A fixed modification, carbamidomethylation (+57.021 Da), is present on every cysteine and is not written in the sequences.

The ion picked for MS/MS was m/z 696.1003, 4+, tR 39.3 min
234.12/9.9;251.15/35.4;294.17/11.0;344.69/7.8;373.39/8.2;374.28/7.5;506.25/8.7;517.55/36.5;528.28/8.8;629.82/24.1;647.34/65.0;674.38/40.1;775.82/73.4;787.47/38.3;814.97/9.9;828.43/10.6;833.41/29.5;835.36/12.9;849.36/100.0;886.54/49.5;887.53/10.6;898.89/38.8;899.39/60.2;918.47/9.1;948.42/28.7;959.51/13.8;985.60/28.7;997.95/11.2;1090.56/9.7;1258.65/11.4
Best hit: HRPDYTPHVDCGDFVVVINADKVK [90%]
PTMs: only the fixed ones
Calculated monoisotopic mass: 2780.3704 Da
Precursor error: +0.6 ppm
Backbone bonds with an ion: 9 of 23
Source protein: Large ribosomal subunit protein uL13 (rplM, A0A0H3C7X8)
Protein positions: 42-65
Taxon: Caulobacter vibrioides
Residues whose order the peaks leave open: H1-R2, P3-D4, Y5-D13, N19-D21, K22-K24
Annotated peaks: 849.36 = b14^2, 775.82 = b13^2, 899.39 = b15^2 13C, 886.54 = y8, 674.38 = y6, 898.89 = b15^2, 787.47 = y7, 517.55 = b13^3, 948.42 = b16^2, 985.60 = y9, 997.95 = b17^2, 294.17 = b2, 506.25 = b4, 374.28 = y3

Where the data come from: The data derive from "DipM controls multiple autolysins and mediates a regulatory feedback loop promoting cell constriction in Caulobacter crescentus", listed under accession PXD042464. The sample material stems from Caulobacter vibrioides. Proteins were cut into peptides with trypsin. How were the spectra acquired? On Q Exactive Plus, using HCD.